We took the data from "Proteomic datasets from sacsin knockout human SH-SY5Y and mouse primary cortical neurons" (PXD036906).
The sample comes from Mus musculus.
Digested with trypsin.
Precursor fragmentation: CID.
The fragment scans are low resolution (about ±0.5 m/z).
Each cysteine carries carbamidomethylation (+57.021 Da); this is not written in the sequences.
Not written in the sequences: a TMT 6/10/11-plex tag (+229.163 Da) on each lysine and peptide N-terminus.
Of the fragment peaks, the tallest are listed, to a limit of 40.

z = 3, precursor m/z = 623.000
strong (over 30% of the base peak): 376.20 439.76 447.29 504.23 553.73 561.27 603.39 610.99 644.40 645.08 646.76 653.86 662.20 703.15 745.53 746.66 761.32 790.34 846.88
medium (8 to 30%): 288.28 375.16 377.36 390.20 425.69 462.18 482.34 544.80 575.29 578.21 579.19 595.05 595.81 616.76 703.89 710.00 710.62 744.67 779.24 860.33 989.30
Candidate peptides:
1. CVDM(+15.99)VISELISTVR (prob. 0.90)
Modifications: oxidation on M4 | Formula: C76[13C]4H140N19[15N]O26S2 | Calculated mass: 1865.9794 Da | Bond coverage: 6 of 13 | Organism: Mus musculus | Observed mass: 1865.978 Da | Order taken from the database: V2-I6, S7-L9, T12-V13
Interpreted peaks: b13(2+) 846.88, b9(2+) 646.76, b10(2+) 703.15, b6(2+) 482.34, b1 390.20, y5(2+) 288.28, y4 462.18, y5 575.29, y3 375.16